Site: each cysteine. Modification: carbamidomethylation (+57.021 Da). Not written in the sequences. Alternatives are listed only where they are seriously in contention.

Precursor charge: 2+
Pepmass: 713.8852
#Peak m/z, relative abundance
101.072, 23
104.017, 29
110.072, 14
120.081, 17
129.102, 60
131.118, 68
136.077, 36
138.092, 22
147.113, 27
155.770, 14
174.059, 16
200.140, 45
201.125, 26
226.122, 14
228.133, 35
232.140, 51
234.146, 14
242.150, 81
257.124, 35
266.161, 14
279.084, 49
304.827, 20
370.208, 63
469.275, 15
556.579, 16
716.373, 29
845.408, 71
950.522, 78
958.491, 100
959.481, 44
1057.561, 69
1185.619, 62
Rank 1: LQQVIEAAVQN(deam)GR [98%]
Modified residues: deamidation on N11
Chemical formula: C60H103N19O21
Monoisotopic mass: 1425.7576 Da
Precursor error: -1.2 ppm
Explained intensity: 54%
Protein: Ribonuclease J1 (rnjA, Q45493)
Taxon: Bacillus subtilis
Order taken from the database: L1-Q2, A7-N11, G12-R13
Labelled peaks: immonium Q = 101.072, int QV-CO = 200.140, int QV = 228.133, y2 = 232.140, b2 = 242.150, int QQ = 257.124, b3 = 370.208, b4 = 469.275, y7 = 716.373, y8 = 845.408, y9 = 958.491, y10 = 1057.561, y11 = 1185.619

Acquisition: Sample from Bacillus subtilis subsp. subtilis str. 168. Sample details: strain: 168. Peptides were generated by digestion with trypsin. The data come from Q Exactive.